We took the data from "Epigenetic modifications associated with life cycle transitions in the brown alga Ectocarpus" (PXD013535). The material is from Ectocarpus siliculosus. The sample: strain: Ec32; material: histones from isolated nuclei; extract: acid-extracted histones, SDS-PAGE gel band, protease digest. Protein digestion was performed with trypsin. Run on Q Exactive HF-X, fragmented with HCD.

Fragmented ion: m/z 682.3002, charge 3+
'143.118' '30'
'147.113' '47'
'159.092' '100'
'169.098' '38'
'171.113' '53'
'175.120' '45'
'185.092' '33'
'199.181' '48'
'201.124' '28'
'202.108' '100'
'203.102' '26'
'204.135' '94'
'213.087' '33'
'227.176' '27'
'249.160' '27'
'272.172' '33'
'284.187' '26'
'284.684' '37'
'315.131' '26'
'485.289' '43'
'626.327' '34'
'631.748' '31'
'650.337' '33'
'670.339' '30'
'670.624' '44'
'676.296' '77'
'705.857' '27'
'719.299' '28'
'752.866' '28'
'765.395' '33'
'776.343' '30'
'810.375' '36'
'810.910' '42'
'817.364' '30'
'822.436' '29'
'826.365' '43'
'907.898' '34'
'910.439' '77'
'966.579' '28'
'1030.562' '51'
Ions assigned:
  147.113 y1
  204.135 y2
  765.395 y7
  719.299 y13++
  826.365 y15++
  907.898 y16++
  817.364 y15-H2O++
  213.087 b2-H2O
  810.375 b7-H2O
  203.102 a2
  676.296 precursor-H2O+++
Best match: ETYTLYGIEGDFGNKDGK with a calcium ion in place of two protons (+37.947 Da); the site is not settled - 40%
Precursor neutral mass: 2043.879 Da